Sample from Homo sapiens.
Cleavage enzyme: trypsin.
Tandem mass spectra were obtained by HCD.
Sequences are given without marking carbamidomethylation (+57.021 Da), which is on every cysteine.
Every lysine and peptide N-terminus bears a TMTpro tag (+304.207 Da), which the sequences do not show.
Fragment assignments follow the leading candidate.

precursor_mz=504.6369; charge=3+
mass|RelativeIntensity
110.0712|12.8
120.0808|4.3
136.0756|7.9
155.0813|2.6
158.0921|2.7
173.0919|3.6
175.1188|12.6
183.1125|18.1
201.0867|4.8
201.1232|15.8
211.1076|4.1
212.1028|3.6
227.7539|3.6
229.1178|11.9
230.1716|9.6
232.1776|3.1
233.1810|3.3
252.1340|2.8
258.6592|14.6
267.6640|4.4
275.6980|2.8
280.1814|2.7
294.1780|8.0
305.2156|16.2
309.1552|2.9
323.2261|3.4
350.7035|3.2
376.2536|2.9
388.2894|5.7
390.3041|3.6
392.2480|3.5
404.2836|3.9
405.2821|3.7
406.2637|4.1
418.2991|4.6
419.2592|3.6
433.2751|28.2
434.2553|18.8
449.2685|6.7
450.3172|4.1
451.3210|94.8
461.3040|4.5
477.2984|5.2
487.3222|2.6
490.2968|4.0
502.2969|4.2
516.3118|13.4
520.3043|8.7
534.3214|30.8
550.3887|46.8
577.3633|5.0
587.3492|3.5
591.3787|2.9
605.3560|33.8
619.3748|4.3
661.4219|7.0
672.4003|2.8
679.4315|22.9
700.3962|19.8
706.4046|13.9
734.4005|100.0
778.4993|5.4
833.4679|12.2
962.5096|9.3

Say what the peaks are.
451.3210 -> y1; 550.3887 -> y2; 275.6980 -> y2++; 679.4315 -> y3; 778.4993 -> y4; 433.2751 -> b1; 534.3214 -> b2; 605.3560 -> b3; 734.4005 -> b4; 833.4679 -> b5; 962.5096 -> b6; 661.4219 -> y3-H2O; 516.3118 -> b2-H2O; 587.3492 -> b3-H2O; 405.2821 -> a1; 577.3633 -> a3; 706.4046 -> a4; 155.0813 -> int TA-H2O; 173.0919 -> int TA; 201.0867 -> int AE; 201.1232 -> int EV-CO; 211.1076 -> int EV-H2O; 229.1178 -> int EV; 305.2156 -> whole tag

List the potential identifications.
  QTAEVEVK - 0.99

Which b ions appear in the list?
b1, b2, b3, b4, b5 and b6.

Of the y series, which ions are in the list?
y1, y2, y3 and y4.

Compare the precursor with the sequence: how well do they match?
Theory gives m/z 504.6357; the error is then +2.4 ppm.